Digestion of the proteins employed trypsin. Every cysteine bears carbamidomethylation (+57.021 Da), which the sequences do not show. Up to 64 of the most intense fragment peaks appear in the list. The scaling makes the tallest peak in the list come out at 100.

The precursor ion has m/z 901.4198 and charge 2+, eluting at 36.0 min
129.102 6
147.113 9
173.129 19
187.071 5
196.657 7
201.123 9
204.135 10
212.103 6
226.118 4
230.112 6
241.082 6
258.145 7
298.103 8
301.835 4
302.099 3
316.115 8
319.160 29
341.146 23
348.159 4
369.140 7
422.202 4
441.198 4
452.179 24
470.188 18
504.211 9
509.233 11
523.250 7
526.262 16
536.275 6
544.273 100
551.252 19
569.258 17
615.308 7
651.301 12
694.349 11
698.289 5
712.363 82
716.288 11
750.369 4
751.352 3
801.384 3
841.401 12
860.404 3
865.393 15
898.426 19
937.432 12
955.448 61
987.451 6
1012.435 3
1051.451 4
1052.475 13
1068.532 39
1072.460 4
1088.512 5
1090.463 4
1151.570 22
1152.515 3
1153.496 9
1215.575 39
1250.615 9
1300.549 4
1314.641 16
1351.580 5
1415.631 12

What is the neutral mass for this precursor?
The value is 1800.825 Da, the product of (m/z − 1.00728) and 2.

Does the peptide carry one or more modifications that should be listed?
Yes, this peptide has oxidation on M7 and deamidation on N16.

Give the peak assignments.
ion	m/z
y1-18	129.102
y1	147.113
int(TV-28)	173.129
int(EG)	187.071
int(TV)	201.123
y2	204.135
int(GAT-18)	212.103
int(PQ)	226.118
int(GAT)	230.112
b2-18	241.082
b3-18	298.103
b3	316.115
y3	319.160
int(PQN[+0.9840])	341.146
int(TVM[+15.9949])	348.159
b4-18	369.140
y9-17^2+	441.198
b5-18	470.188
int(PAPQN[+0.9840])	509.233
y11-17^2+	526.262
y5	544.273
b6-18	569.258
y6	615.308
y7	712.363
b7-18	716.288
y8	841.401
y9	898.426
y10-18	937.432
y10	955.448
y11	1068.532
b11-18	1072.460
b11	1090.463
y12-64	1151.570
y12	1215.575
y13	1314.641

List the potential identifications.
1. EEGATVM[+15.9949]LGGEPAPQN[+0.9840]GK: confident, 98%

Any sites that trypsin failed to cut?
Missed sites: 0.

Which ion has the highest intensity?
Assignment for m/z 544.273: y5, i.e. the last 5 residues (PQNGK), charge 1+.

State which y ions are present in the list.
y1, y2, y3, y5, y6, y7, y8, y9, y10, y11, y12 and y13.

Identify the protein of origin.
aldehyde dehydrogenase (NAD(+)) (SMACR_06449, A0A8S8ZH80), residues 408 to 425.